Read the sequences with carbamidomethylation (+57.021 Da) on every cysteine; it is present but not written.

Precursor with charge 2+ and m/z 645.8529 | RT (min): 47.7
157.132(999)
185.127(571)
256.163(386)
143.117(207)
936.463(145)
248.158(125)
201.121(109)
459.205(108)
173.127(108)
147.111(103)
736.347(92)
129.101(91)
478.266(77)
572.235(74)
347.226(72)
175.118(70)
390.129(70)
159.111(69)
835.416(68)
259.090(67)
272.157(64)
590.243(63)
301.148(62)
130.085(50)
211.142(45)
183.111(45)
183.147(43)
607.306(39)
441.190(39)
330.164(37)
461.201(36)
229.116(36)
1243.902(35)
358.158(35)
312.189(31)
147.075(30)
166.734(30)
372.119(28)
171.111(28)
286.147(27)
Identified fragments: y1-H2O = 129.101; y1-NH3 = 130.085; AV-CO internal = 143.117; y1 = 147.111; a2 = 157.132; AV internal = 171.111; VT-CO internal = 173.127; VT-H2O internal = 183.111; b2 = 185.127; VT internal = 201.121; VQ[+0.9840] internal = 229.116; y2 = 248.158; b3 = 256.163; Q[+0.9840]E internal = 259.090; AVT internal = 272.157; TVQ[+0.9840] internal = 330.164; y3 = 347.226; VQ[+0.9840]E internal = 358.158; Q[+0.9840]EM-H2O internal = 372.119; Q[+0.9840]EM internal = 390.129; TVQ[+0.9840]E internal = 459.205; EMVT internal = 461.201; y4 = 478.266; y5 = 607.306; y6 = 736.347; y7 = 835.416; y8 = 936.463
Peptide: AIAVTVQ[+0.9840]EMVTK
Estimated probability: 0.99
Other candidates: none
Chemical formula: C56H99N13O19S
Calculated mass: 1289.6901 Da
Backbone bonds with an ion: 10 of 11
Species: Homo sapiens
Neutral mass: 1289.691 Da

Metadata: The sample material stems from Homo sapiens. The sample: clinical group: histologically normal; time: adult; material: platelets; extract: basic reversed-phase peptide fractionation; method: basic reversed-phase fractionation, LTQ Orbitrap Velos; fraction: 09. enzyme=trypsin. Fragmented by HCD.